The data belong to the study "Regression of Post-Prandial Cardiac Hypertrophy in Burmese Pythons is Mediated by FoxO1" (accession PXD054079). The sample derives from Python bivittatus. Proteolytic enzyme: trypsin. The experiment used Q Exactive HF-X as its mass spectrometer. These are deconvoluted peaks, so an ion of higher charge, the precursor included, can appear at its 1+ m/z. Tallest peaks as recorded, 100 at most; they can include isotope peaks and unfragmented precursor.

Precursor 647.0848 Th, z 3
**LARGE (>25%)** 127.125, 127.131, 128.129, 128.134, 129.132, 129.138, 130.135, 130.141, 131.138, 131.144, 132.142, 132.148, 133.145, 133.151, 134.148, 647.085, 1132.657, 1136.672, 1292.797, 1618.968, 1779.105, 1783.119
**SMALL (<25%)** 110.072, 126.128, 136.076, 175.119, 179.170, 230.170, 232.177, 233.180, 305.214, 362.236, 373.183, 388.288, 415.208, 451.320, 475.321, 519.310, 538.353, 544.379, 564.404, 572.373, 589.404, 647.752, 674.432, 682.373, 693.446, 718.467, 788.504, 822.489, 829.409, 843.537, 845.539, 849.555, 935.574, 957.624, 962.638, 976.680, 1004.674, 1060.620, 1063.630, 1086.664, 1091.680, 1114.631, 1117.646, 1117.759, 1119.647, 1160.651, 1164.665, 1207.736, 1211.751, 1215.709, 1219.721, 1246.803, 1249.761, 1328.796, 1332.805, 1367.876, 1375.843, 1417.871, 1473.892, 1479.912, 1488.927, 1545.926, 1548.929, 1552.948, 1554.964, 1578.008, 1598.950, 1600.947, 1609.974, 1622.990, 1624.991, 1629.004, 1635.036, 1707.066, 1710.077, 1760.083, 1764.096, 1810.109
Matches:
#1 [TMTpro]-GPIK[TMTpro]LEEIK[TMTpro] | 99%
Mass error: -0.5 ppm
Matched intensity: 66%
Bond coverage: 7 of 8
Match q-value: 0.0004
Taxon: Python bivittatus
Observed mass: 1938.233 Da
Matched peaks:
132.148 reporter ion
129.132 reporter ion
132.142 reporter ion
133.145 reporter ion
128.134 reporter ion
128.129 reporter ion
130.141 reporter ion
130.135 reporter ion
131.144 reporter ion
131.138 reporter ion
129.138 reporter ion
134.148 reporter ion
127.131 reporter ion
127.125 reporter ion
133.151 reporter ion
647.085 prec+++
126.128 reporter ion
451.320 y1
1375.843 b7
362.236 b1
1578.008 y8
1488.927 b8
305.214 tag ion
935.574 y5
1004.674 b4
822.489 y4
564.404 y2
1246.803 b6
693.446 y3
572.373 b3
1117.759 b5
544.379 a3
1367.876 y6
976.680 a4